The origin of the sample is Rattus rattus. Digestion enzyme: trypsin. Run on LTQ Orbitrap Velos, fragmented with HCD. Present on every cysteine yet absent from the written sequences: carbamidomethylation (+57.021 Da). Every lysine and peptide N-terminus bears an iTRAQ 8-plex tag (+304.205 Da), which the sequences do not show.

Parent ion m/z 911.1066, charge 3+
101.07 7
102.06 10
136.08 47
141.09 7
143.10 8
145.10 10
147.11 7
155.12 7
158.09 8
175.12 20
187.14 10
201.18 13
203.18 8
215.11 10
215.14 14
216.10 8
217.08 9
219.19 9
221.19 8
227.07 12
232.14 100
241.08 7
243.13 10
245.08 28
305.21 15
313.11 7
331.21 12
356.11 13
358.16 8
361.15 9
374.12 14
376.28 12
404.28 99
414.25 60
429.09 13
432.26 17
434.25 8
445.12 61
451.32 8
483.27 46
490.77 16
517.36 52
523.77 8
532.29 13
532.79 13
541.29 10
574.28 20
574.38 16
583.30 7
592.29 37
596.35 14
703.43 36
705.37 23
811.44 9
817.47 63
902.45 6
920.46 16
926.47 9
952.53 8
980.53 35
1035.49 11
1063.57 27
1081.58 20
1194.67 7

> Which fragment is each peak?
y1: 175.12
y2: 232.14
y3: 331.21
y4: 432.26
y5: 592.29
y6: 705.37
y8: 920.46
y9: 1035.49
b1: 404.28
b2: 517.36
b3: 574.38
b4: 703.43
b5: 817.47
b6: 980.53
b7: 1081.58
b8: 1194.67
y1-NH3: 158.09
y2-NH3: 215.11
y4-H2O: 414.25
y5-H2O: 574.28
y8-H2O: 902.45
b7-H2O: 1063.57
a1: 376.28
a6: 952.53
int TL-CO: 187.14
int TL: 215.14
int SQ: 216.10
int ED-CO: 217.08
int ED-H2O: 227.07
int LE: 243.13
int ED: 245.08
int EDE-H2O: 356.11
int LED: 358.16
int CTV: 361.15
int EDE: 374.12
immonium Q: 101.07
immonium E: 102.06
immonium Y: 136.08
cleaved tag: 305.21

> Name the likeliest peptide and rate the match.
VLGENYTLEDEEDSQICTVGR, 0.99

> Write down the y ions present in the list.
y1, y2, y3, y4, y5, y6, y8 and y9.

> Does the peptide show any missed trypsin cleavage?
None were missed.

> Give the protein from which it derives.
116 kDa U5 small nuclear ribonucleoprotein component (Eftud2, F1LM66, Rattus norvegicus), residues 506 to 526.

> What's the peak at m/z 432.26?
Peak m/z 432.26 -> y4: the last 4 residues (TVGR), charge 1+.